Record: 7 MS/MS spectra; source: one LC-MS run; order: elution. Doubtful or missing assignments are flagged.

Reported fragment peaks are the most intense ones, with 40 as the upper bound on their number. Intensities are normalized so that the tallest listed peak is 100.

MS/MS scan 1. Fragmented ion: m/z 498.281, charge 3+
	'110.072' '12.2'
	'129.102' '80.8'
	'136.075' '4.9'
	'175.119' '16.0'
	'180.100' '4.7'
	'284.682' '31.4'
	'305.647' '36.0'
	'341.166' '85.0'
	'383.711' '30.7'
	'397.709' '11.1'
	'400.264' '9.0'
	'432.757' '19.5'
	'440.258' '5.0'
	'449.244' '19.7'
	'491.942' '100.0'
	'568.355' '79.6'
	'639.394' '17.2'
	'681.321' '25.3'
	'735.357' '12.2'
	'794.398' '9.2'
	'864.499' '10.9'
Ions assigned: y3 +PRK = 400.264; y5 +PA = 568.355; y5^2 = 284.682; y6 +A = 639.394; y8 +PQ = 864.499; y8^2 = 432.757; y1-H2O = 129.102; parent-H2O^3 = 491.942
Potential peptides:
* QEELKPQAPAPRK picked at isotope +1 (90%)

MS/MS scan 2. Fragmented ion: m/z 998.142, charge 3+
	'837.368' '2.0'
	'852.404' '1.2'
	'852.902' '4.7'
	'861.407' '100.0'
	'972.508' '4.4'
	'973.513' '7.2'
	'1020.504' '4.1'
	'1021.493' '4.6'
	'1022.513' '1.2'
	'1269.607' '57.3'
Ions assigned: y14-NH3^2 = 852.404; y14-NH3^2 isotope = 852.902
Potential peptides:
* HDGIYPDDPIFDDKRDAAPYTHYLR picked at isotope +2 (55%)

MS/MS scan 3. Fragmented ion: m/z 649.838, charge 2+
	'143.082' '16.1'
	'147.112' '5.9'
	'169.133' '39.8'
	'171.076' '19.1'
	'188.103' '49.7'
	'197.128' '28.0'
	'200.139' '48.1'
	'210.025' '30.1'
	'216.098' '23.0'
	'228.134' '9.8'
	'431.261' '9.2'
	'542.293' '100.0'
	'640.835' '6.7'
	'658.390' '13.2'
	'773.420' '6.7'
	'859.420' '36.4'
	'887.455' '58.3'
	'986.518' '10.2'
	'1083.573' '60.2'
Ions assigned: y1 +K = 147.112; y4 +GQV = 431.261; y7 +GGI = 658.390; y8 +N[Deamidated] = 773.420; y9 +N = 887.455; y10 +V = 986.518; y11 +P = 1083.573; y11^2 = 542.293; b2 +NT = 216.098; a2 = 188.103; parent-H2O^2 = 640.835; PV-CO internal = 169.133; PV internal = 197.128; QV-CO internal = 200.139; QV internal = 228.134
Potential peptides:
* NTPVNN[Deamidated]GGIGQVK (95%)

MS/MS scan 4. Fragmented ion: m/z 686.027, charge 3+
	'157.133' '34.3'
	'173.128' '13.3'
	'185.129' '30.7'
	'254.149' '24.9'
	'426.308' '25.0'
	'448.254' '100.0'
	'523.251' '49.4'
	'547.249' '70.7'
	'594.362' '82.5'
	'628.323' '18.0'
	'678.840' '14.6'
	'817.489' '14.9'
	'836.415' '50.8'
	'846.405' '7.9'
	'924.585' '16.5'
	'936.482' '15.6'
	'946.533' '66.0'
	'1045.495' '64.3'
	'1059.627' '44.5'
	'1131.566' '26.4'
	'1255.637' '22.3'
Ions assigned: y9 = 1045.495; y9^2 = 523.251; y11 +PI = 1255.637; y11^2 = 628.323; y12^2 +T = 678.840; y15^2 +TDV = 836.415; y17^2 +SI = 936.482; b2 +IA = 185.129; b3-H2O = 254.149; a2 = 157.133
Potential peptides:
* IASITDVTPIPHN[Ammonia-loss]GC[Carbamidomethyl]RPPK (35%)

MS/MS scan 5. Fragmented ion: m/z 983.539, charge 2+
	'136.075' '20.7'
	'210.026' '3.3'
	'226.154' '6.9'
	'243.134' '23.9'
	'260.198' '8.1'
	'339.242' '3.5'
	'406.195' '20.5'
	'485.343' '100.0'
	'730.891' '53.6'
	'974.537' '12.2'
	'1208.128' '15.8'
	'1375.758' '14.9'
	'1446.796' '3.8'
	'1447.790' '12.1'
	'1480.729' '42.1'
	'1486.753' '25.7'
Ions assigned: y2 +LK = 260.198; y4 +PK = 485.343; y12 = 1375.758; y13 +A = 1446.796; b2 +EL = 243.134; b3 +Y = 406.195; b13 = 1480.729; PK internal = 226.154; PKL internal = 339.242; imm Y = 136.075; y13 isotope = 1447.790
Potential peptides:
* ELYIASNAFKLDDPKLK picked at isotope +1 (90%)

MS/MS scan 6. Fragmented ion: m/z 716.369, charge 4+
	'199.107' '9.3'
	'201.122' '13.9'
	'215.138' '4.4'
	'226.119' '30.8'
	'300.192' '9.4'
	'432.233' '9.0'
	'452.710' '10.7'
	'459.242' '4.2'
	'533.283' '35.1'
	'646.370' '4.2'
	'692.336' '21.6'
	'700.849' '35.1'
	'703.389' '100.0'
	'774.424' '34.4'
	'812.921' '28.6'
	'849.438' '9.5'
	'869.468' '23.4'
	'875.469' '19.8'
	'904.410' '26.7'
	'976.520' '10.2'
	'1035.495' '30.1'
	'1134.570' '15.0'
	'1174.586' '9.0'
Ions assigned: y3 +AWR = 432.233; y4 +T = 533.283; y5 +L = 646.370; y6 +G = 703.389; y7 +A = 774.424; y8 +T = 875.469; y9 +T = 976.520; b14^2 = 700.849; b3-H2O = 226.119; b12-H2O = 1174.586; b14-NH3^2 = 692.336; TL internal = 215.138
Potential peptides:
* ATAFTLAPQGFSHAEAATLTTAGLTAWR picked at isotope +1 (90%)

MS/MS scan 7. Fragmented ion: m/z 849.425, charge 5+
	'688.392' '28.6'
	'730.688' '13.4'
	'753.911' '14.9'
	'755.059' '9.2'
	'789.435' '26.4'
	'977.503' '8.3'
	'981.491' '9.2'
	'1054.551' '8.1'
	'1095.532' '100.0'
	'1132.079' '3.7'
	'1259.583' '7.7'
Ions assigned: y16^2 = 981.491; y18^2 +PM = 1095.532; y18^3 = 730.688; y22^2 = 1259.583; b13^2 = 688.392; b14^2 +M = 753.911; b15^2 +A = 789.435; b19^2 = 977.503; b22-H2O^2 = 1132.079
Potential peptides:
* AKVSLVHIVEPMAMAFGGDVPMDLSQLQQQQFDQAKER picked at isotope +1 (60%)

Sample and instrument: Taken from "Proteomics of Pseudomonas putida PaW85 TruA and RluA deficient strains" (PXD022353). The analysed material came from Pseudomonas putida KT2440. enzyme=trypsin. Which instrument? LTQ Orbitrap XL.